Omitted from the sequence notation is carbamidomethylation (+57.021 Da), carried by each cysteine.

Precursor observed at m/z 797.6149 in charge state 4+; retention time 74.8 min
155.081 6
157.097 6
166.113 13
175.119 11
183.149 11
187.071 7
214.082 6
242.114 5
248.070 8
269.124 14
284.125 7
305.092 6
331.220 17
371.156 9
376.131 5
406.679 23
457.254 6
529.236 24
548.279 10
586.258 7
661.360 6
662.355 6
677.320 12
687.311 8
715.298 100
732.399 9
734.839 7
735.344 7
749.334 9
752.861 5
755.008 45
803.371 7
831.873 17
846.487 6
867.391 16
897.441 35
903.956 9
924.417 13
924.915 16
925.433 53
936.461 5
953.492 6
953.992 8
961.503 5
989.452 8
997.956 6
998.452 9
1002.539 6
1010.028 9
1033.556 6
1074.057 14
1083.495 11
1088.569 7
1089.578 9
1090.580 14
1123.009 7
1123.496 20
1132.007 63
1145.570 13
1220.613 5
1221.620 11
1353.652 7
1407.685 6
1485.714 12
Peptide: ARGEDGEPIPGNFNAGHDYGTAGLSEEDRR
Certainty: 99%
PTMs: none | Calculated monoisotopic mass: 3186.4351 Da | Bond coverage: 15 of 29 | Observed mass: 3186.430 Da | Residues the ladder does not order: A1-D5, G11-N12, Y19-D28
Identified fragments: 175.119 y1, 331.220 y2, 166.113 y2 2+, 1353.652 y12, 677.320 y12 2+, 734.839 y13 2+, 803.371 y14 2+, 831.873 y15 2+, 867.391 y16 2+, 924.417 y17 2+, 997.956 y18 2+, 1083.495 y20 2+, 1132.007 y21 2+, 755.008 y21 3+, 529.236 b5, 586.258 b6, 715.298 b7, 406.679 b8 2+, 925.433 b9, 687.311 y5-NH3, 989.452 y18-NH3 2+, 1123.009 y21-H2O 2+, 1123.496 y21-NH3 2+, 897.441 a9, 155.081 internal PG, 187.071 internal GE, 269.124 internal PGN, 284.125 internal GEP, 735.344 y13 2+ isotope, 924.915 y17 2+ isotope, 998.452 y18 2+ isotope

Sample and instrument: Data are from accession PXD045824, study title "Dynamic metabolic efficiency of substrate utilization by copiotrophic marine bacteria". Species listed for the study: Alteromonas macleodii and Ruegeria pomeroyi DSS-3. Sample conditions: strain: DSS-3; material: cells; medium: acetate. Protein cleavage by trypsin. Instrument | Orbitrap Fusion.